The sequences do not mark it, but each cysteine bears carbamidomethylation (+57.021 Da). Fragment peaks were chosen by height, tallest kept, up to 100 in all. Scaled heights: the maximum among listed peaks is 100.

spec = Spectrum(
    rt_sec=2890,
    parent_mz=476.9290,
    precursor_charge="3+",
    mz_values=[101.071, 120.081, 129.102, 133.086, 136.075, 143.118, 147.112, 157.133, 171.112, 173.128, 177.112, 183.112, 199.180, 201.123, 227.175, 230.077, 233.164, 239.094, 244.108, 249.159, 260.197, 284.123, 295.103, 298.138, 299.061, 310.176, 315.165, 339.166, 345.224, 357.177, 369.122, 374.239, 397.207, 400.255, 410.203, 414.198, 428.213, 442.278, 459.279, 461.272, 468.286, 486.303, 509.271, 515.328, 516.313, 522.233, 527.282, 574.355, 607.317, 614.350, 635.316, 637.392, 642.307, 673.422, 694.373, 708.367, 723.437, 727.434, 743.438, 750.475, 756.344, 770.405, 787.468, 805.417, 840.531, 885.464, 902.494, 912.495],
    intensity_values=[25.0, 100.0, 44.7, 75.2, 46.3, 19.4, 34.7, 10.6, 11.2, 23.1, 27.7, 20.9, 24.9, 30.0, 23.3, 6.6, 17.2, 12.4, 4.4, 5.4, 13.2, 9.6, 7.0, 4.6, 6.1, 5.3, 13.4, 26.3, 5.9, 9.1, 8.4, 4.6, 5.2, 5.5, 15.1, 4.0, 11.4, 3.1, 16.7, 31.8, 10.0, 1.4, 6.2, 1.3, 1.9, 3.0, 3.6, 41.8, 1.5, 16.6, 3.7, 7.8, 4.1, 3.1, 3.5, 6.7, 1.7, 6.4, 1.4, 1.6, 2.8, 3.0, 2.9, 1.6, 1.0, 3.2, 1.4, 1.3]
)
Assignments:
147.112	y1
260.197	y2
374.239	y3
461.272	y4
574.355	y5
673.422	y6
787.468	y7
902.494	y8
357.177	b3
428.213	b4
527.282	b5
642.307	b6
756.344	b7
129.102	y1-H2O
885.464	y8-NH3
339.166	b3-H2O
410.203	b4-H2O
509.271	b5-H2O
201.123	a2
315.165	LSN internal
414.198	QAVD internal
101.071	Q immonium
Proposed peptide: EVQAVDNVLSNIK (prob. 0.99)
Modified residues: none
Molecular formula: C61H105N17O22
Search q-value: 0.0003
Measured neutral mass: 1427.765 Da

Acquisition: Digestion protease: trypsin. Measurements were performed with Q Exactive HF as the instrument.